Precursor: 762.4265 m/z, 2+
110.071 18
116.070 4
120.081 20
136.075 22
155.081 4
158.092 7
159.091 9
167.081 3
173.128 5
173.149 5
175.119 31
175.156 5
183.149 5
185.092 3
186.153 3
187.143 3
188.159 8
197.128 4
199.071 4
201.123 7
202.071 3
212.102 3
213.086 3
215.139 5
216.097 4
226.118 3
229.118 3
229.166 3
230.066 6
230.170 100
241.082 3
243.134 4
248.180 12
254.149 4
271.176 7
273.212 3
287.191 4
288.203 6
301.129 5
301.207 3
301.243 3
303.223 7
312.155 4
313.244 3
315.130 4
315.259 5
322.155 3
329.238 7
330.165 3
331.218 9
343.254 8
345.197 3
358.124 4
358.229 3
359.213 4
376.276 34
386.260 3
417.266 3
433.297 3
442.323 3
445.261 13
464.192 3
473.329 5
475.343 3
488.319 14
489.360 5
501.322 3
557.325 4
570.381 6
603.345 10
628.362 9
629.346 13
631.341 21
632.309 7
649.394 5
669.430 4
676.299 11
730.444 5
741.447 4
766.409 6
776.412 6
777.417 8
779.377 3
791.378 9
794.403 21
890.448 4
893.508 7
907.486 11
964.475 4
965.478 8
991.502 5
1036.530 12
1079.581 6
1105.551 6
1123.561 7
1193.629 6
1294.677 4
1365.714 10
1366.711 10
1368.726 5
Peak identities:
mz,ion
230.170,tag ion
175.119,y1+
136.075,Imm-Y
631.341,b3+
794.403,b4+
488.319,y4+
445.261,b2+
1036.530,b6+
907.486,b5+
603.345,a3+
331.218,b1+
159.091,Imm-W
1123.561,b7+
271.176,y2-NH3+
158.092,y1-NH3+
893.508,y7+
303.223,a1+
1193.629,y9+
1105.551,b7-H2O+
766.409,a4+
288.203,y2+
1079.581,y8+
730.444,y6+
312.155,int(LES-H2O)
417.266,a2+
464.192,int(NWY)
330.165,int(LES)
Hits:
#1 (+229.16)-TNWYLESLLR, almost certain
Mods: a TMT 6/10/11-plex tag on the N-terminus
Bonds covered: 9 of 9
Specificity: one end was not made by the enzyme

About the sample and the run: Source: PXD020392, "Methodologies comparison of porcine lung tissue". Species of origin: Sus scrofa domesticus. Sample conditions: material: lung tissue; tmt mix: control and hydrogen sulfide inhalation lung samples; fraction: fraction 4. enzyme=trypsin. Instrument: Orbitrap Fusion Lumos; fragmentation: HCD.